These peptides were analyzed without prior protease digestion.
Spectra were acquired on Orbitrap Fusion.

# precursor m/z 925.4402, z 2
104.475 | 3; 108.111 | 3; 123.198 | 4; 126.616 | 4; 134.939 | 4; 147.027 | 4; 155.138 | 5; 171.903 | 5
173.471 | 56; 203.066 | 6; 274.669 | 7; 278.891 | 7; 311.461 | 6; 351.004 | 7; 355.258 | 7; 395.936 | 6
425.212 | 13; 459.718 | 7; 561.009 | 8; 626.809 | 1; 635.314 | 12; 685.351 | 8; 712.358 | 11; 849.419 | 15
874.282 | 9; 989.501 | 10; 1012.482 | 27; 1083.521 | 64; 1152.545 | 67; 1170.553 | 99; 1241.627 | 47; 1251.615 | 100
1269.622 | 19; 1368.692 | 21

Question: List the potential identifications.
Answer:
#1 SPREELHYASVVFDSN, probability 99%

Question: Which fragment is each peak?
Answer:
203.066 → y2-NH3+
635.314 → b11++
712.358 → b6+
849.419 → b7+
1012.482 → b8+
1083.521 → b9+
1152.545 → b10-H2O+
1170.553 → b10+
1241.627 → a11+
1269.622 → b11+
1368.692 → b12+

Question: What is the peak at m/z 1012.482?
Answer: Ion b8+ is the peak at m/z 1012.482: the first 8 residues (SPREELHY), charge 1+.

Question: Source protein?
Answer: CMRF35-like molecule 8 (CD300A, Q9UGN4), residues 260 to 275.